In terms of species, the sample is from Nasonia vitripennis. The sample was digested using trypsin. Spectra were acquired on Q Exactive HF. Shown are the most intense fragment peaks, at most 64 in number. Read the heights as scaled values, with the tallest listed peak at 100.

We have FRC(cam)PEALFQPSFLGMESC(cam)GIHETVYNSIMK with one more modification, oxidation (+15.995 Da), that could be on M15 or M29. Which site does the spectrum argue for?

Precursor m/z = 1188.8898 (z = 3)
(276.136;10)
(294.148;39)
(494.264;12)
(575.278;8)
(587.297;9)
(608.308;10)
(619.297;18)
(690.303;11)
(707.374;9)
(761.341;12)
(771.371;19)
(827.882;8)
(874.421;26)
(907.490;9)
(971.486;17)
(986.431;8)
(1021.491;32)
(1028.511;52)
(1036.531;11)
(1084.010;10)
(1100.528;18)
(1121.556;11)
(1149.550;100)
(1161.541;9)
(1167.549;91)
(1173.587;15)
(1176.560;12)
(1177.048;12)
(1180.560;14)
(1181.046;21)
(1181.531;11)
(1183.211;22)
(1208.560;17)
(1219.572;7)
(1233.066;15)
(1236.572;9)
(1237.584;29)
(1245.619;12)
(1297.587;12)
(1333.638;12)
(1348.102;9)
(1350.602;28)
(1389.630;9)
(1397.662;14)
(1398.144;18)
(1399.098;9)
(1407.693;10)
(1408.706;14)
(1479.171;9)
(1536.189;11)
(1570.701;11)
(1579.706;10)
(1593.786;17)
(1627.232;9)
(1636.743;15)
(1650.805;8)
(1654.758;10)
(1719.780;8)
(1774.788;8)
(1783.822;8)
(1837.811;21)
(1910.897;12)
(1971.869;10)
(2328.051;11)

The modification sits at M29, so the peptide is FRC(cam)PEALFQPSFLGMESC(cam)GIHETVYNSIM(ox)K. Compatible with y2+ at 294.148, y6+ at 771.371 and y10+ at 1237.584: M29. Not compatible: M15.

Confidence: 0.99
Peak annotations: y2+ 294.148; y4+ 494.264; y5+ 608.308; y6+ 771.371; y8+ 971.486; y9+ 1100.528; y10+ 1237.584; y10++ 619.297; y12+ 1407.693; y14+ 1654.758; y14++ 827.882; y17+ 1971.869; y17++ 986.431; y21++ 1208.560; b5+ 690.303; b6+ 761.341; b7+ 874.421; b8+ 1021.491; b9+ 1149.550; b9++ 575.278; b11+ 1333.638; b13+ 1593.786; b14+ 1650.805; b16+ 1910.897; b20+ 2328.051; b21++ 1233.066; b22++ 1297.587; b23++ 1348.102; b25++ 1479.171; b26++ 1536.189; b27++ 1579.706; y2-H2O+ 276.136; y6-CH4SO+ 707.374; y8-CH4SO+ 907.490; y9-CH4SO+ 1036.531; y10-CH4SO+ 1173.587; y10-H2O+ 1219.572; y10-CH4SO++ 587.297; y14-H2O+ 1636.743; y21-CH4SO++ 1176.560; b27-H2O++ 1570.701; b28-H2O++ 1627.232; a9+ 1121.556; precursor-CH4SO+++ 1167.549; precursor-NH3+++ 1183.211; y12+ iso1 1408.706